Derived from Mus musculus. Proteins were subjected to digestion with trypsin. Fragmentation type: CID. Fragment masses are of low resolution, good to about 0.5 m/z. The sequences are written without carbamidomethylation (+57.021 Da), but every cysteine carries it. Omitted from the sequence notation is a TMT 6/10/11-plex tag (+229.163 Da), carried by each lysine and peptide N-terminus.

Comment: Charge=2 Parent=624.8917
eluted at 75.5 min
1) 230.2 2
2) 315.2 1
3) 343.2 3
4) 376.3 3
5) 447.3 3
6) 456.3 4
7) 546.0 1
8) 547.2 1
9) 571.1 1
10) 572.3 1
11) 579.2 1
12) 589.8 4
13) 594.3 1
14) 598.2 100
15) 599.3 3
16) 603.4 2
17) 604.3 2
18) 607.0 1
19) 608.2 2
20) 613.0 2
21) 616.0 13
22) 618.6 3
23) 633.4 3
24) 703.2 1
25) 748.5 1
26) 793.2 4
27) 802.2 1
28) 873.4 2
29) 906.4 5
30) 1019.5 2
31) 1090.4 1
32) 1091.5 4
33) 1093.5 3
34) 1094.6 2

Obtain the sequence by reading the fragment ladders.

At charge 2+, a precursor m/z of 624.8917 gives a neutral mass of 1247.769 Da.

From the C-terminus, the y series, with water plus one proton (19.018) as its origin:
y1 376.3: +357.3 = K(+229.16)
y2 447.3: +71.0 = A
y ion 633.4: +186.1 = tentatively W, or A + D, or E + G, or S + V, order unknown
y ion 793.2: +159.8 = C(+57.02)
y ion 906.4: +113.2 = L/I
The gap from the last y ion to the whole peptide (MH+) is 342.4, which corresponds to L/I with the terminal +229.16

We read the b series from the N-terminus, starting from a proton (1.007):
b1 343.2: +342.2 = L/I with the terminal +229.16
b2 456.3: +113.1 = L/I
b ion 873.4: +417.1 = an unread stretch
Last b -> MH+ - H2O (whole peptide): 357.4 = K(+229.16)

These steps get as far as LLC<gap 186.1>AK, leaving the gaps open. Read L as L or I.

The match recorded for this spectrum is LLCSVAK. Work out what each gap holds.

SV accounts for the 186.1 gap (calc. 186.100).
Whole peptide: calculated 1247.768 Da, measured 1247.769.

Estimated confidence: 0.99
Ion assignments: b1 at 343.2; y1 at 376.3; y2 at 447.3; b2 at 456.3; b3-H2O at 598.2; b3-H2O iso1 at 599.3; precursor-H2O²⁺ at 616.0; y4 at 633.4; y5 at 793.2; b6 at 873.4; y6 at 906.4